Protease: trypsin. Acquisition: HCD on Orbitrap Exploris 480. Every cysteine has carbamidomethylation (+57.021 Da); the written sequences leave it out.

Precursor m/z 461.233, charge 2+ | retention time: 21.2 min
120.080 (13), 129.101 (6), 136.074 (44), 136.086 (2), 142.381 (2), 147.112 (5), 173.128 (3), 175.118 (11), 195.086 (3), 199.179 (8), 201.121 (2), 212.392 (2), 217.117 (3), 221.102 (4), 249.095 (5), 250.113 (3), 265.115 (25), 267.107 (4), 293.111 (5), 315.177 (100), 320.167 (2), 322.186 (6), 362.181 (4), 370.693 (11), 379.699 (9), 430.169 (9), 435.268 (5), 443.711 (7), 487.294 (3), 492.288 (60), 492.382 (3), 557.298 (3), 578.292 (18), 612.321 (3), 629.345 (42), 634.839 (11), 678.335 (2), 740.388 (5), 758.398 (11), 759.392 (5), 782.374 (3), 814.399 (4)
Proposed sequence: YEHGLFR [firm]
PTMs: none
Molecular formula: C43H60N12O11
Monoisotopic mass: 920.4505 Da
Explained intensity: 74%
Bonds covered: 6 of 6
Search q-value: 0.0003
Observed mass: 920.451 Da
Order not fixed by the main ion series: none
Labelled peaks: 120.080 = imm. F | 136.074 = imm. Y | 175.118 = y1 | 195.086 = int HG | 249.095 = int EH-H2O | 265.115 = a2 | 267.107 = int EH | 293.111 = b2 | 315.177 = y5(2+) | 322.186 = y2 | 370.693 = y6-H2O(2+) | 379.699 = y6(2+) | 430.169 = b3 | 435.268 = y3 | 492.288 = y4 | 612.321 = y5-NH3 | 629.345 = y5